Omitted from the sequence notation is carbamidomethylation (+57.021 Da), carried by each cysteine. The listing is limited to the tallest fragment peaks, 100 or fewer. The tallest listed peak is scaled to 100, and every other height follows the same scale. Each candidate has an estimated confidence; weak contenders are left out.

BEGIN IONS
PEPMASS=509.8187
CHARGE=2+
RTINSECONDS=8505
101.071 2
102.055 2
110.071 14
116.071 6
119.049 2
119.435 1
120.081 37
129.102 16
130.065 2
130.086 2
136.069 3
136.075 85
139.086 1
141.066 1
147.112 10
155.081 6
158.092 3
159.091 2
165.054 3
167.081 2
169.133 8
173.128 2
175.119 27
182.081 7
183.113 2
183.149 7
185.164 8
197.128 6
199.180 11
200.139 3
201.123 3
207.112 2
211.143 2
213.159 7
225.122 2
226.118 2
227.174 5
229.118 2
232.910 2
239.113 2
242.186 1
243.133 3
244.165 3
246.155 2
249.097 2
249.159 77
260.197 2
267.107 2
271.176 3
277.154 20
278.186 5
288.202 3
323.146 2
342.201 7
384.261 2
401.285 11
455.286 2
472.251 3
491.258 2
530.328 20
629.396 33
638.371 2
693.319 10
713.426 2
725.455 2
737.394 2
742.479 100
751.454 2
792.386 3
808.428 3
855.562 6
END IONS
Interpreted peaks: y1 +R = 175.12 | y2 +L = 288.20 | y3 +L = 401.29 | y4 +E = 530.33 | y5 +V = 629.40 | y6 +L = 742.48 | y7 +I = 855.56 | b2 +YI = 277.15 | y1-17 = 158.09 | y2-17 = 271.18 | y3-17 = 384.26 | y6-17 = 725.46 | b6-18 = 713.43 | a2 = 249.16 | internal-LV-28 = 185.16 | internal-IL-28 = 199.18 | internal-VE-28 = 201.12 | internal-LV = 213.16 | internal-EL-18 = 225.12 | internal-IL = 227.17 | internal-VE = 229.12 | internal-EL = 243.13 | internal-LVE = 342.20 | internal-ILVE = 455.29 | imm. E = 102.06 | imm. Y = 136.08
Candidates, best first:
* YILVELLR | near certain
Precursor mass error: +0.6 ppm | Cleavages seen: 7 of 7 | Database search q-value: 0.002 | Order not shown by the fragments: none

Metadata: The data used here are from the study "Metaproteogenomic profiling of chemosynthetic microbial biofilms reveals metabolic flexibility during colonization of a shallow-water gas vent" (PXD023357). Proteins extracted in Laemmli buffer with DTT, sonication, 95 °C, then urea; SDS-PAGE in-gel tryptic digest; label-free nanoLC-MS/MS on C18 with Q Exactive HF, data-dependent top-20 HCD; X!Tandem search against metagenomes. Sample details: organism: microbial mat metagenome (Epsilon- and Gammaproteobacteria); material: filamentous microbial biofilm; setting: shallow-water marine gas vent, about 3 m depth; extract: total protein, Laemmli buffer and urea, in-gel trypsin digest; method: label-free nanoLC-MS/MS, C18, Q Exactive HF, data-dependent acquisition. Digest: trypsin.